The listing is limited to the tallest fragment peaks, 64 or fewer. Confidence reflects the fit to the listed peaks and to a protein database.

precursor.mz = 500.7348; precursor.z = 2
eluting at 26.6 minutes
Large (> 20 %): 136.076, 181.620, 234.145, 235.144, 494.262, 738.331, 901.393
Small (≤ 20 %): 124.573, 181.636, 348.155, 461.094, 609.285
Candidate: VYEDPYSK
Probability: 99%
Modified residues: none
Formula: C46H65N9O16
Calculated mass: 999.4549 Da
Precursor mass error: +0.1 ppm
Backbone bonds with an ion: 5 of 7
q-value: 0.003
Measured neutral mass: 999.455 Da
Peptide ends: one end was not made by the enzyme
Residues the ladder does not order: P5-Y6, S7-K8
Marked peaks: [(136.076, "imm Y"), (494.262, "y4+"), (235.144, "a2+"), (738.331, "y6+"), (901.393, "y7+"), (234.145, "y2+"), (609.285, "y5+"), (348.155, "int. PYS")]

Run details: The material is from Arabidopsis thaliana. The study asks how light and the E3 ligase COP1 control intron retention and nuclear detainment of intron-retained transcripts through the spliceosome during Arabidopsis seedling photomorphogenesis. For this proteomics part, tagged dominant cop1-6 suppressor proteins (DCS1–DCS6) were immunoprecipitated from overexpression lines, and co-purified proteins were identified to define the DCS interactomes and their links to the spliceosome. Sample conditions: genotype: DCS1 overexpression (YFP tag); treatment: immunoprecipitation bait DCS1 (YFP tag). Proteolysis was carried out with trypsin. Measured on Orbitrap Fusion (HCD).